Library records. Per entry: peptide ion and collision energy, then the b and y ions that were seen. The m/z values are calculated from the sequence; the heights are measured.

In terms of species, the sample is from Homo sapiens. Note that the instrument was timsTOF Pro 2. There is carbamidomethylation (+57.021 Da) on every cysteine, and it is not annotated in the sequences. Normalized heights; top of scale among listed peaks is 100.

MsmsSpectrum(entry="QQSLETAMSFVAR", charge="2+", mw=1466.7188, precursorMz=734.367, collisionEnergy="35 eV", mz=[710.3654, 687.3308, 1011.4928, 586.2831, 345.2245, 492.2929, 781.4025, 457.2405, 882.4502, 579.3250, 1124.5769, 1211.6089], relInt=[100, 54, 53, 48, 46, 43, 42, 42, 39, 38, 33, 16], label=["y6", "b6", "y9", "b5", "y3", "y4", "y7", "b4", "y8", "y5", "y10", "y11"])

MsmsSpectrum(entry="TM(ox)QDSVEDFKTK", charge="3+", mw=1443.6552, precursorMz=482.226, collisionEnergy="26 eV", mz=[598.7933, 249.0904, 767.3934, 384.2003, 376.2554, 579.2079, 492.1759, 638.3508, 1068.5208, 953.4938, 523.3239, 678.2763], relInt=[100, 83, 81, 68, 64, 62, 55, 30, 28, 19, 18, 17], label=["y10++", "b2", "y6", "y6++", "y3", "b5", "b4", "y5", "y9", "y8", "y4", "b6"])

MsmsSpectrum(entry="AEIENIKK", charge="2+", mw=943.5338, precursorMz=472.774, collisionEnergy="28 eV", mz=[744.4614, 502.3347, 631.3774, 670.3406, 388.2918, 873.5040, 557.2566, 443.2137], relInt=[100, 70, 65, 37, 35, 35, 16, 12], label=["y6", "y4", "y5", "b6", "y3", "y7", "b5", "b4"])

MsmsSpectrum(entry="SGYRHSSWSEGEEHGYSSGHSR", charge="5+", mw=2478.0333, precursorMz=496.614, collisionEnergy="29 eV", mz=[425.6937, 617.7654, 775.3482, 456.2314, 793.3588, 651.7766, 688.3162, 759.8138, 494.2232, 601.2841, 630.2954, 1116.4817, 852.8535, 1048.4595, 987.4391, 716.2978, 399.2099, 850.3802, 543.2634, 262.1510, 464.2252, 1177.5021], relInt=[100, 90, 88, 80, 78, 75, 67, 66, 65, 59, 59, 56, 51, 51, 46, 41, 39, 39, 36, 23, 23, 22], label=["y8++", "b11++", "b7", "y4", "y7", "y12++", "b6", "y14++", "y9++", "b5", "y6", "y10", "y15++", "b9", "y9", "y13++", "y3", "y8", "y5", "y2", "b4", "b10"])

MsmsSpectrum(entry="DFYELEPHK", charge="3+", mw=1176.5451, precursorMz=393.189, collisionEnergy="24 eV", mz=[458.2322, 752.3937, 555.2086, 915.4570, 381.2245, 623.3511, 284.1717, 510.2671], relInt=[100, 99, 85, 48, 41, 38, 26, 11], label=["y7++", "y6", "b4", "y7", "y3", "y5", "y2", "y4"])

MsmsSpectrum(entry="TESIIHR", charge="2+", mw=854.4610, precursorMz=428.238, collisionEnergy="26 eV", mz=[625.3780, 754.4206, 425.2619, 538.3460, 312.1779, 231.0975, 318.1296, 681.3566, 431.2137], relInt=[100, 40, 22, 19, 18, 14, 11, 10, 5], label=["y5", "y6", "y3", "y4", "y2", "b2", "b3", "b6", "b4"])

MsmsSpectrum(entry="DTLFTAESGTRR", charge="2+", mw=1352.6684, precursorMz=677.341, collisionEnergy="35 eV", mz=[776.4009, 489.2892, 576.3212, 578.2820, 330.1660, 865.3938, 778.3618, 705.3638, 477.2344, 1137.6011, 1179.5641, 877.4486, 649.3192, 1024.5171], relInt=[100, 63, 57, 54, 51, 48, 47, 44, 43, 39, 31, 23, 20, 20], label=["y7", "y4", "y5", "b5", "b3", "b8", "b7", "y6", "b4", "y10", "b11", "y8", "b6", "y9"])

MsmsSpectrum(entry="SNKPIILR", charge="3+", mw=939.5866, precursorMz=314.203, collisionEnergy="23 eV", mz=[401.2871, 427.2845, 540.3140, 288.2030, 514.3712, 611.4239, 739.5189, 427.2299], relInt=[100, 87, 67, 52, 43, 39, 33, 7], label=["y3", "y7++", "b5", "y2", "y4", "y5", "y6", "b4"])

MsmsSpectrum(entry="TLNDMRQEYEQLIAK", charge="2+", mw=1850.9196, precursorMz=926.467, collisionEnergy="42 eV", mz=[331.2340, 444.3181, 1151.5150, 701.4192, 988.4517, 864.4825, 993.5251, 1280.5576, 731.3505, 1408.7253, 444.2089, 1521.7002, 218.1499, 1408.6162, 859.4091, 575.2494, 572.3766, 329.1819, 1634.7843, 1523.7522, 1277.6848, 1121.5837, 1637.7952], relInt=[100, 97, 80, 80, 73, 65, 64, 59, 58, 57, 43, 43, 42, 41, 37, 36, 32, 24, 20, 19, 18, 12, 8], label=["y3", "y4", "b9", "y6", "b8", "y7", "y8", "b10", "b6", "y11", "b4", "b12", "y2", "b11", "b7", "b5", "y5", "b3", "b13", "y12", "y10", "y9", "y13"])